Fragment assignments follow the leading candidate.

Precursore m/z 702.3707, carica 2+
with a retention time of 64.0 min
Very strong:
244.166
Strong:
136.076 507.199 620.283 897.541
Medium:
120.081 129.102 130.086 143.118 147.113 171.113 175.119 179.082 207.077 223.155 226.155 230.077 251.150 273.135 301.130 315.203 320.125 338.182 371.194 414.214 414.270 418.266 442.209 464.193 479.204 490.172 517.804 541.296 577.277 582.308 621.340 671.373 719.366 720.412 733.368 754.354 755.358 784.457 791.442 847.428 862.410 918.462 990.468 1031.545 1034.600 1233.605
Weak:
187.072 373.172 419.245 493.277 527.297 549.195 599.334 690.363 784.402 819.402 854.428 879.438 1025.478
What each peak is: 129.102 y1-18 | 130.086 y1-17 | 136.076 imm. Y | 143.118 int(VA-28) | 147.113 y1 | 171.113 int(VA) | 179.082 a1 | 207.077 b1 | 223.155 int(HL-28) | 226.155 y2-18 | 244.166 y2 | 251.150 int(HL) | 273.135 int(YH-28) | 301.130 int(YH) | 315.203 y3 | 371.194 int(LEQ) | 414.214 int(YHL) | 414.270 y4 | 479.204 a3 | 493.277 int(HLLE) | 507.199 b3 | 517.804 y9(2+) | 527.297 int(YHLL) | 599.334 y10(2+) | 620.283 b4 | 671.373 y6 | 733.368 b5 | 784.457 y7 | 862.410 b6 | 897.541 y8 | 990.468 b7 | 1034.600 y9
Top candidate: (+43.01)-YYHLLEQVAPK - 0.99
Theoretical neutral mass: 1402.7245 Da; Error: +1.7 ppm; Backbone bonds with an ion: 10 of 10

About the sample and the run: organism=Homo sapiens. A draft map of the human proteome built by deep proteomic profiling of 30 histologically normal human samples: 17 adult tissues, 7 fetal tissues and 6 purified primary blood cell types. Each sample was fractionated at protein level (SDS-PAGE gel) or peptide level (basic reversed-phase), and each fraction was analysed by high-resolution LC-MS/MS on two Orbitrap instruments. Conditions of this sample: clinical group: histologically normal; time: adult; material: monocytes; extract: basic reversed-phase peptide fractionation; method: basic reversed-phase fractionation, LTQ Orbitrap Elite; fraction: 16. The fragmentation method was HCD.